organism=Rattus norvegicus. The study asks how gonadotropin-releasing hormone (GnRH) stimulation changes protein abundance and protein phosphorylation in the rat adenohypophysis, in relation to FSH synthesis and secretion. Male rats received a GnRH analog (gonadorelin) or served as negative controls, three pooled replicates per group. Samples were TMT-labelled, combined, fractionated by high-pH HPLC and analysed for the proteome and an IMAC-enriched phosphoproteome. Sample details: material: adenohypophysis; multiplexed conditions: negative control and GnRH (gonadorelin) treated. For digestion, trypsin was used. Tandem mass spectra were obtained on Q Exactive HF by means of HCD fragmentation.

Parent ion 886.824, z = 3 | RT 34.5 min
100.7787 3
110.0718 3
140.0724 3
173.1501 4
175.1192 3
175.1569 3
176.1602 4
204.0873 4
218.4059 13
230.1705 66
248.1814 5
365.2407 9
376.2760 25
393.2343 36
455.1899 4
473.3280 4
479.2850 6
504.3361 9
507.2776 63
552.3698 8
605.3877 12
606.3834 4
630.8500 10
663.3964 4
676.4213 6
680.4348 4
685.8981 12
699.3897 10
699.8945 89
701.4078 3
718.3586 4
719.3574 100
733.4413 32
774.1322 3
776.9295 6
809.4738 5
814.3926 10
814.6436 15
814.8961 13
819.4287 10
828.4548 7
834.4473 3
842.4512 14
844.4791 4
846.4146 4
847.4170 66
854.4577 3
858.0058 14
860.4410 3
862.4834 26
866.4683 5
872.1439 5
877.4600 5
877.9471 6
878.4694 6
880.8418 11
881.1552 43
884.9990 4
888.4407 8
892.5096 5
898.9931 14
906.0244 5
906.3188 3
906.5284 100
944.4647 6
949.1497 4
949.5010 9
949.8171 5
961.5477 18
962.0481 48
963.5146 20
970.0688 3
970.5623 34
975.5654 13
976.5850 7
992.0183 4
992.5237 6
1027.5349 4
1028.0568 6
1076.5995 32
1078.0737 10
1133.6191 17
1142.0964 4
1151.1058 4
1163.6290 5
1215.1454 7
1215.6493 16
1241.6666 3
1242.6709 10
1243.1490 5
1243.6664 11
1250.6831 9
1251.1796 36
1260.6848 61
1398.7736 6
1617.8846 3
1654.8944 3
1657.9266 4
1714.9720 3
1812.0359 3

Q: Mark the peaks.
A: 376.28 [y1], 504.34 [y2], 605.39 [y3], 676.42 [y4], 733.44 [y5], 862.48 [y6], 975.57 [y7], 1163.63 [y9], 1260.68 [y10], 630.85 [y10++], 809.47 [y11++], 858.01 [y12++], 1812.04 [y13], 906.53 [y13++], 970.56 [y14++], 1076.60 [y16++], 1133.62 [y17++], 393.23 [b1], 507.28 [b2], 719.36 [b4], 847.42 [b5], 944.46 [b6], 1398.77 [b8], 699.89 [b8++], 776.93 [b10++], 842.45 [b11++], 898.99 [b12++], 963.51 [b13++], 992.02 [b14++], 1027.53 [b15++], 1078.07 [b16++], 1142.10 [b17++], 844.48 [y6-H2O], 1242.67 [y10-H2O], 1243.67 [y10-NH3], 961.55 [y14-H2O++], 962.05 [y14-NH3++], 365.24 [a1], 479.29 [a2], 881.16 [precursor-NH3+++], 455.19 [NPDQ internal], 552.37 [PPK(tmt) internal], 680.43 [QPPK(tmt) internal], 892.51 [PDQPPK(tmt) internal], 230.17 [intact tag], 992.52 [b14++ isotope]

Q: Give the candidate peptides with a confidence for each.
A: (tmt)-YNPDQPPK(tmt)PGMIEGATQK(tmt) - 99%

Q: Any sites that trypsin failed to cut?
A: Missed sites: 0.

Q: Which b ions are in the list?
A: b1, b2, b4, b5, b6, b8, b10, b11, b12, b13, b14, b15, b16 and b17.

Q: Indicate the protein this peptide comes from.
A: Fibrinogen gamma chain (Fgg, P02680), residues 94 to 111.